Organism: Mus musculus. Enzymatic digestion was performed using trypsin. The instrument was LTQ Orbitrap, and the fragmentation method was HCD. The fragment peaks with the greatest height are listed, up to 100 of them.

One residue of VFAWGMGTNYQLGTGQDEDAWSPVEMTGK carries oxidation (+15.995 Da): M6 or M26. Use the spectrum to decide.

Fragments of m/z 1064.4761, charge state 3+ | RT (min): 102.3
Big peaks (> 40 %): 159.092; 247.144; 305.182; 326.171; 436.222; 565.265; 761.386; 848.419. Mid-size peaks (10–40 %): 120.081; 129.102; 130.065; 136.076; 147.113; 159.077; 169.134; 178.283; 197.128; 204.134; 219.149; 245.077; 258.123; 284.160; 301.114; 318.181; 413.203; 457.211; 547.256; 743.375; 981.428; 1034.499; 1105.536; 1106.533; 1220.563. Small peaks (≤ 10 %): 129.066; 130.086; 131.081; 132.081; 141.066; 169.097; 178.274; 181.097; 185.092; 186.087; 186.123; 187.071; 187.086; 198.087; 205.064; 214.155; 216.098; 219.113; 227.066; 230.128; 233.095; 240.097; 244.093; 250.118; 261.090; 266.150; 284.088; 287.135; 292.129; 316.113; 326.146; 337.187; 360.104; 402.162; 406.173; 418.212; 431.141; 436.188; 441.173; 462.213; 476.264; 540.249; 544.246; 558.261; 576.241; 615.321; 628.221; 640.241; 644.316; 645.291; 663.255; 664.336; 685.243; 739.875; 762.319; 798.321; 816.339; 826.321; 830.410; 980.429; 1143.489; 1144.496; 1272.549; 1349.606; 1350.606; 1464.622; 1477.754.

Evidence: y4 at 436.222, y7 at 761.386 and y8 at 848.419. Fits M6. Does not fit M26. Localized to M6: VFAWGM[+15.9949]GTNYQLGTGQDEDAWSPVEMTGK.

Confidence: 0.99
Matched peaks: 761.386 is y7, 848.419 is y8, 159.092 is immonium W, 305.182 is y3, 247.144 is b2, 436.222 is y4, 565.265 is y5, 326.171 is int. PVE, 219.149 is a2, 204.134 is y2, 1034.499 is y9, 318.181 is b3, 136.076 is immonium Y, 120.081 is immonium F, 197.128 is int. PV, 169.134 is int. PV-CO, 413.203 is int. SPVE, 1106.533 is y10 M+1, 245.077 is int. DE, 1105.536 is y10, 129.102 is y1-H2O, 547.256 is y5-H2O, 159.077 is int. GT, 743.375 is y7-H2O, 284.160 is int. SPV, 1220.563 is y11, 147.113 is y1, 301.114 is int. GQD, 457.211 is int. PVEM, 258.123 is int. AW, 360.104 is int. DED, 1144.496 is b10 M+1, 230.128 is int. AW-CO, 186.087 is int. GQ, 980.429 is b9, 186.123 is y2-H2O, 431.141 is int. DEDA, 292.129 is int. YQ, 1143.489 is b10, 1464.622 is y13, 558.261 is int. PVEMT, 244.093 is int. QD, 418.212 is y4-H2O, 830.410 is y8-H2O, 187.071 is int. DA, 406.173 is int. NYQ, 205.064 is int. GM[+15.9949], 1350.606 is y12 M+1, 266.150 is int. SPV-H2O, 233.095 is int. MT, 261.090 is int. EM, 664.336 is y6, 131.081 is int. GT-CO, 141.066 is int. GT-H2O, 198.087 is int. TN-H2O, 287.135 is int. TGQ, 227.066 is int. DE-H2O, 130.086 is y1-NH3, 316.113 is int. EDA, 219.113 is int. FA, 1349.606 is y12, 185.092 is int. SP, 462.213 is int. FAWG, 216.098 is int. TN, 402.162 is int. TGQD, 644.316 is b6-CH4SO